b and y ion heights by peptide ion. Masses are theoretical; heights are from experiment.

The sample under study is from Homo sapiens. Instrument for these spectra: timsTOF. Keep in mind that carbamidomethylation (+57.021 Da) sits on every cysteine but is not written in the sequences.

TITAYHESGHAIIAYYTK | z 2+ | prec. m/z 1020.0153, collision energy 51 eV
-----
316.187 604 (b3)
411.224 316 (y3)
574.287 374 (y4)
645.324 244 (y5)
687.346 999 (b6)
758.408 439 (y6)
816.389 453 (b7)
871.492 359 (y7)
1352.684 345 (y12)
-----

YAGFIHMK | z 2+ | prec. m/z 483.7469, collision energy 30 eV
-----
278.153 549 (y2)
415.212 999 (y3)
439.198 314 (b4)
528.296 728 (y4)
675.365 214 (y5)
732.386 378 (y6)
803.423 549 (y7)
-----

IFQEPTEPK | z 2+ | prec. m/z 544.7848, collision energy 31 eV
-----
244.166 245 (y2)
261.160 396 (b2)
373.208 110 (y3)
474.256 358 (y4)
518.261 358 (b4)
571.309 999 (y5)
615.314 219 (b5)
700.351 417 (y6)
716.361 131 (b6)
828.410 653 (y7)
975.478 194 (y8)
-----

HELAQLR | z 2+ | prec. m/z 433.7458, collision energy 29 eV
-----
267.109 301 (b2)
451.230 201 (b4)
487.299 268 (y4)
579.289 291 (b5)
600.383 382 (y5)
729.425 999 (y6)
-----

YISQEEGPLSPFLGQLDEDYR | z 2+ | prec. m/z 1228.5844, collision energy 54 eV
-----
338.182 827 (y2)
453.209 492 (y3)
582.252 999 (y4)
621.288 749 (b5)
697.279 289 (y5)
750.330 500 (b6)
904.405 86 (b8)
995.443 359 (y8)
1017.489 219 (b9)
1104.521 343 (b10)
1439.680 312 (y12)
-----

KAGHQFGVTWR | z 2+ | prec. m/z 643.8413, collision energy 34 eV
-----
394.220 706 (b4)
462.246 921 (y3)
522.278 542 (b5)
561.314 594 (y4)
618.336 758 (y5)
726.368 164 (b7)
765.404 508 (y6)
825.437 999 (b8)
893.463 190 (y7)
926.484 577 (b9)
1030.522 482 (y8)
1087.543 276 (y9)
1112.564 353 (b10)
1158.580 284 (y10)
-----

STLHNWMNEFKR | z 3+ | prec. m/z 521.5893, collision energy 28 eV
-----
303.214 386 (y2)
450.282 321 (y3)
505.747 642 (y7^2)
553.273 292 (b5)
579.325 362 (y4)
631.298 678 (y9^2)
687.840 765 (y10^2)
693.368 999 (y5)
738.364 421 (y11^2)
739.352 286 (b6)
824.408 140 (y6)
870.393 403 (b7)
984.436 76 (b8)
1010.488 397 (y7)
1124.531 228 (y8)
-----

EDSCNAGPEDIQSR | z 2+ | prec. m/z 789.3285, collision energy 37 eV
-----
262.151 725 (y2)
390.210 690 (y3)
492.139 654 (b4)
503.294 239 (y4)
618.321 813 (y5)
677.220 707 (b6)
734.241 460 (b7)
844.416 619 (y7)
901.437 999 (y8)
972.474 707 (y9)
1086.517 973 (y10)
1316.506 389 (b12)
1333.580 433 (y12)
1403.538 628 (b13)
-----